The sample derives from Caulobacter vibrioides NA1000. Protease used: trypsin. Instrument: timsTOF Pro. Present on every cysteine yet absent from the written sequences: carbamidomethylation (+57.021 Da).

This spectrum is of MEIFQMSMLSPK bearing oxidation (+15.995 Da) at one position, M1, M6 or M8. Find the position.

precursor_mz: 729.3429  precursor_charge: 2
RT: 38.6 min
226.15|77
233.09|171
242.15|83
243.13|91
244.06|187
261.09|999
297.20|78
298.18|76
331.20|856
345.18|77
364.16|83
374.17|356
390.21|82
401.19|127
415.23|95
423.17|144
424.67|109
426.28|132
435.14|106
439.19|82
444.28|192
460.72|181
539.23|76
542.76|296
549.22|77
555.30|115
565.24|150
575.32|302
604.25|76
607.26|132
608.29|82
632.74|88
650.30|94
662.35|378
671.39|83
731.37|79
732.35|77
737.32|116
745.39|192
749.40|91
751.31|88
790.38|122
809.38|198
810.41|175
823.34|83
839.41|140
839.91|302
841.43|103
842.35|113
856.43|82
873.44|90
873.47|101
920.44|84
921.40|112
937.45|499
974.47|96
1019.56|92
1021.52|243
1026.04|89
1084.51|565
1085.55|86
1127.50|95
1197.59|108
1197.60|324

Placement on M6 fits y5 at 575.32 and y6 at 662.35; placement on M8 does not. Putting the modification on M6 matches b2 at 261.09, y8 at 937.45 and y9 at 1084.51; putting it on M1 does not. The site is M6, and the peptide is written MEIFQM[Oxidation]SMLSPK.

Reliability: high
Marked peaks:
ion	m/z
y2-H2O	226.15
a2	233.09
int EI	243.13
b2	261.09
int LSP	298.18
y3	331.20
b3	374.17
int FQM[Oxidation]	423.17
y4-H2O	426.28
y4	444.28
y8-NH3²⁺	460.72
y9²⁺	542.76
y5	575.32
y6	662.35
y7-CH4SO	745.39
y7	809.38
y8-NH3	920.44
y8	937.45
y9	1084.51
b9	1127.50
y10	1197.60